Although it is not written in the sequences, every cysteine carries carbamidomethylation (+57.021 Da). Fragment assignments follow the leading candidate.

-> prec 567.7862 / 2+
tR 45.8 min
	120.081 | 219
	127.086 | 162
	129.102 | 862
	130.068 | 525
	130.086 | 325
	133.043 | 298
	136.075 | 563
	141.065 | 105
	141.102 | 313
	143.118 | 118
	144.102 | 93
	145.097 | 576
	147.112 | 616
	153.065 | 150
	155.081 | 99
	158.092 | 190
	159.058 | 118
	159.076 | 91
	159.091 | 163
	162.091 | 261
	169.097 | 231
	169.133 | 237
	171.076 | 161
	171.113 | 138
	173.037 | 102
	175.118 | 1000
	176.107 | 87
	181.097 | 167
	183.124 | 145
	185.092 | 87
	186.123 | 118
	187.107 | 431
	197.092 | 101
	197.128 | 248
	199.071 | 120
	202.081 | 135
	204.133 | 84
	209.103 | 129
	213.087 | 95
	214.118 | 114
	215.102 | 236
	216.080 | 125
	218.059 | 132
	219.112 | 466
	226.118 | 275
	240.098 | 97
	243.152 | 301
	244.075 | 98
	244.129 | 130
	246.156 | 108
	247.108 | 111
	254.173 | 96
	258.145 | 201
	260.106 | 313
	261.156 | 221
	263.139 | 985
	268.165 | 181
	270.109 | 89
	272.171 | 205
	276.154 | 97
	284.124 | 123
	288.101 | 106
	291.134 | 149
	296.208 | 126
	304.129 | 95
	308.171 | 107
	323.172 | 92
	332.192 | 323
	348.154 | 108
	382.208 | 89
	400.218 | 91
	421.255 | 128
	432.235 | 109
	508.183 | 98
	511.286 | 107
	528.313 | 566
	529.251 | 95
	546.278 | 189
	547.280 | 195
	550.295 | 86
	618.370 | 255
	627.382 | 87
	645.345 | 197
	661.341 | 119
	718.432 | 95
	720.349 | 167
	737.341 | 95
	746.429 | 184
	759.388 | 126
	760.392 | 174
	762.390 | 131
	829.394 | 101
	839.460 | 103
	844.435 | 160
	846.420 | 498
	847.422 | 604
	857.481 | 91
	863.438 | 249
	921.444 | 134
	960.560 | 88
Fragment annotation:
* 147.112 = y1 +K
* 261.156 = y2 +N
* 332.192 = y3 +A
* 528.313 = y5 +PV
* 627.382 = y6 +V
* 844.435 = y8 +GC
* 291.134 = b2 +[+26.0157]-TY
* 348.154 = b3 +G
* 508.183 = b4 +C
* 129.102 = y1-H2O
* 130.086 = y1-NH3
* 244.129 = y2-NH3
* 511.286 = y5-NH3
* 263.139 = a2
* 268.165 = internal PVA
* 382.208 = internal PVAN
* 133.043 = C(cam) immonium
* 136.075 = Y immonium
Plausible peptides:
1. [+26.0157]-TYGCVPVANK (0.85)
Monoisotopic mass: 1133.5539 Da; Precursor error: +3.4 ppm; Taxon: Homo sapiens; Neutral mass: 1133.558 Da; Residues whose order the peaks leave open: T1-Y2, P6-V7

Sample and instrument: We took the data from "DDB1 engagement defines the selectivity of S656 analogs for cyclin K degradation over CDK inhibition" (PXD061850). Derived from Homo sapiens. Cleaved with trypsin. Fragmentation by HCD; spectra measured on Q Exactive HF.